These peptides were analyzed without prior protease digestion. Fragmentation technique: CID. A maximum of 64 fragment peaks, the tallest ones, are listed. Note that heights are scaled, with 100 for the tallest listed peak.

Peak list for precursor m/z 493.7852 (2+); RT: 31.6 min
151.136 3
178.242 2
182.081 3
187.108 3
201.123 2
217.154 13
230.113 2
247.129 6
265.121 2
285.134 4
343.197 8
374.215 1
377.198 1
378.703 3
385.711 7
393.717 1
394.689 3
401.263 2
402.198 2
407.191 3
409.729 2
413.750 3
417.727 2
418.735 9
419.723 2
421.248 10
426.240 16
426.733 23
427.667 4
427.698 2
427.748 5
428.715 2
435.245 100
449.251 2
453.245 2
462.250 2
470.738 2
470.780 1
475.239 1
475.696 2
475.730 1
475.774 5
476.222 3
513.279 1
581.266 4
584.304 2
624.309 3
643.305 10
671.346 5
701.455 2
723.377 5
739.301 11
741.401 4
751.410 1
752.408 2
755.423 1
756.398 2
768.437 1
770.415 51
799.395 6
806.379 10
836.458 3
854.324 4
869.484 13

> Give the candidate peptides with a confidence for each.
1. LRDQSAVVV - very high

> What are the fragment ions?
- 217.154: y(2)
- 377.198: b(7)-NH3++
- 385.711: b(7)++
- 426.240: b(8)-H2O++
- 426.733: b(8)-NH3++
- 435.245: b(8)++
- 513.279: b(4)
- 671.346: b(6)
- 752.408: b(7)-H2O
- 770.415: b(7)
- 869.484: b(8)
Likely interfering peptide: TQLPGSSQPA (2+), giving y(2) 187.108, b(2) 230.113, b(3) 343.197, y(4) 402.198, b(6) 584.304, y(7) 643.305, b(8) 799.395